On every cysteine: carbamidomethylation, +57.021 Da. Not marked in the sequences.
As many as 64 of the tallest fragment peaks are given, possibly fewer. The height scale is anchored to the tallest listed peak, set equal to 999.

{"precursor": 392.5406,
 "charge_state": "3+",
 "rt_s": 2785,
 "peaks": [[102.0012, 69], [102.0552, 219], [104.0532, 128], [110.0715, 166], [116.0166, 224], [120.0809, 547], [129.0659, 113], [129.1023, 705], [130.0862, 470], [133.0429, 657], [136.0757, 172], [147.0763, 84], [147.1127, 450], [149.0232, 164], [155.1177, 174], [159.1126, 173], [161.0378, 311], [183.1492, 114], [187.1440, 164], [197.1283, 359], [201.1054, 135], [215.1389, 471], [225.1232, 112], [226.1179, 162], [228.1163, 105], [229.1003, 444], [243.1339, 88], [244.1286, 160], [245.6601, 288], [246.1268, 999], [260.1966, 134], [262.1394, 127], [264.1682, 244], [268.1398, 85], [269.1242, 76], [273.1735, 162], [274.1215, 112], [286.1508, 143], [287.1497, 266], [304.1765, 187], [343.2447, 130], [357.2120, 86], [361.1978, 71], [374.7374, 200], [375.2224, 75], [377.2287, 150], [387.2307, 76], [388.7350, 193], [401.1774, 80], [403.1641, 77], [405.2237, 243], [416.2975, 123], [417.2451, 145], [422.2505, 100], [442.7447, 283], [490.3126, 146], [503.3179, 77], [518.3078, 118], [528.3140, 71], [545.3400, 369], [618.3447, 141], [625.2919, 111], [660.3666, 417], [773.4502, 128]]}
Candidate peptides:
#1 CIELDERLK - 99%
Modifications: only the fixed ones
Error: -1.4 ppm
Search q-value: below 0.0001
Taxon: Mus musculus
Precursor neutral mass: 1174.600 Da
Residues the ladder does not order: C1-I2
Fragment assignments: 147.1127 (y1+) | 260.1966 (y2+) | 416.2975 (y3+) | 545.3400 (y4+) | 273.1735 (y4++) | 660.3666 (y5+) | 773.4502 (y6+) | 387.2307 (y6++) | 274.1215 (b2+) | 403.1641 (b3+) | 129.1023 (y1-H2O+) | 130.0862 (y1-NH3+) | 528.3140 (y4-NH3+) | 264.1682 (y4-H2O++) | 442.7447 (y7-H2O++) | 133.0429 (a1+) | 246.1268 (a2+) | 401.1774 (int(DER)) | 102.0552 (imm(E))

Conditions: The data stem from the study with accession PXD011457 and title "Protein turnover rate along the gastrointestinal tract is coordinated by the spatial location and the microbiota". The sample material stems from Mus musculus. The sample: fraction: SAX fraction pH 11. Proteins were proteolysed with trypsin. Peptides were fragmented with HCD.